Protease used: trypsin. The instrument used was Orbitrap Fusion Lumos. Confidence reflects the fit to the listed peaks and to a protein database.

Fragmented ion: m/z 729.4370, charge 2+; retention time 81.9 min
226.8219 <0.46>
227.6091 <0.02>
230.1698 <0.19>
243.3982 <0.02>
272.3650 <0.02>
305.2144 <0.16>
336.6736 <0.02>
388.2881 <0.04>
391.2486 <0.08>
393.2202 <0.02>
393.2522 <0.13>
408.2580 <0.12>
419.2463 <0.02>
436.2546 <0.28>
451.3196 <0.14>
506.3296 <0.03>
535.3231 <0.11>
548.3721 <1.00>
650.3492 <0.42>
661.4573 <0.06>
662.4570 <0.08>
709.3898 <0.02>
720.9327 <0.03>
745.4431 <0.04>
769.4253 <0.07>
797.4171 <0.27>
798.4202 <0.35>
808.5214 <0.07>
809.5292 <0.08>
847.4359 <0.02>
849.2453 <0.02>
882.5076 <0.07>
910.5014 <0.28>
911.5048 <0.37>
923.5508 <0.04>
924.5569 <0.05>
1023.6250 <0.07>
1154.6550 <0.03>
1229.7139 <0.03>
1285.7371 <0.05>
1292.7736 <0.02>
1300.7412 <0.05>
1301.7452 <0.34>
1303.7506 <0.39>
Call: [TMTpro]-MVDFLPK[TMTpro]
How sure: 99%
Chemical formula: C56[13C]14H114N10[15N]4O16S
Theoretical neutral mass: 1456.8609 Da
Mass error: -1.0 ppm
Share of listed intensity explained: 50%
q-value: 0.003
Specificity: one end was not made by the enzyme
Peak labels: y2+ at 548.3721, b3+ at 650.3492, b1+ at 436.2546, b5+ at 910.5014, b4+ at 797.4171, intact tag at 305.2144, y1+ at 451.3196, a1+ at 408.2580, b2+ at 535.3231, a4+ at 769.4253, a5+ at 882.5076, y4+ at 808.5214, y3+ at 661.4573, y5+ at 923.5508